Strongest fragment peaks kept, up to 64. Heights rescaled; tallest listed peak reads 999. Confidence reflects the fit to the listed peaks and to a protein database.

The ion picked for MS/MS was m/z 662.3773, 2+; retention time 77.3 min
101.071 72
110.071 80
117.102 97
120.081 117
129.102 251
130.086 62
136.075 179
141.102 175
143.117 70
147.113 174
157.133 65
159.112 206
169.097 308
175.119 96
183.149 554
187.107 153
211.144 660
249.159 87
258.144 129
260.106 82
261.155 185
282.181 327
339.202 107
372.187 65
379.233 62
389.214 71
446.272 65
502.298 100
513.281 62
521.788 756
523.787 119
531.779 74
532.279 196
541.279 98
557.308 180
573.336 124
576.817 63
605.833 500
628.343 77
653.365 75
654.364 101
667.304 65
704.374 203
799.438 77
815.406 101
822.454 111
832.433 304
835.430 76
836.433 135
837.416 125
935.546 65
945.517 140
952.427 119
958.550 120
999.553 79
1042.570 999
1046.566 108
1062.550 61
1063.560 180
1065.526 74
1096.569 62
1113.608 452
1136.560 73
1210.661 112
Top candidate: LPAPIQMALQNK (more likely than not); alternatively LPAPIQMAIQNK (less likely)
Annotated peaks, taking the likeliest candidate:
101.071 72 immonium Q
110.071 80 unassigned
117.102 97 unassigned
120.081 117 unassigned
129.102 251 y1-H2O
130.086 62 y1-NH3
136.075 179 unassigned
141.102 175 int. PA-CO
143.117 70 unassigned
147.113 174 y1
157.133 65 unassigned
159.112 206 unassigned
169.097 308 int. PA
175.119 96 unassigned
183.149 554 a2
187.107 153 unassigned
211.144 660 b2
249.159 87 unassigned
258.144 129 unassigned
260.106 82 int. QM
261.155 185 y2
282.181 327 b3
339.202 107 int. PIQ
372.187 65 y3-NH3
379.233 62 b4
389.214 71 y3
446.272 65 unassigned
502.298 100 y4
513.281 62 y9-NH3 2+
521.788 756 y9 2+
523.787 119 unassigned
531.779 74 unassigned
532.279 196 unassigned
541.279 98 int. PIQMA
557.308 180 y10 2+
573.336 124 y5
576.817 63 unassigned
605.833 500 y11 2+
628.343 77 unassigned
653.365 75 parent-H2O 2+
654.364 101 int. PIQMAL
667.304 65 unassigned
704.374 203 y6
799.438 77 unassigned
815.406 101 y7-NH3
822.454 111 b8
832.433 304 y7
835.430 76 unassigned
836.433 135 unassigned
837.416 125 unassigned
935.546 65 unassigned
945.517 140 y8
952.427 119 unassigned
958.550 120 unassigned
999.553 79 unassigned
1042.570 999 y9
1046.566 108 b10-NH3
1062.550 61 unassigned
1063.560 180 unassigned
1065.526 74 unassigned
1096.569 62 unassigned
1113.608 452 y10
1136.560 73 unassigned
1210.661 112 y11

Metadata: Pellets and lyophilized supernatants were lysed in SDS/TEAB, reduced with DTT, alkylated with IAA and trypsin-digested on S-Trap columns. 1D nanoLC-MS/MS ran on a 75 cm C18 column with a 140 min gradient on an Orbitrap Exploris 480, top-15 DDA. Proteins were proteolysed with trypsin. The mass spectrometer used was Orbitrap Exploris 480, with HCD as the fragmentation method.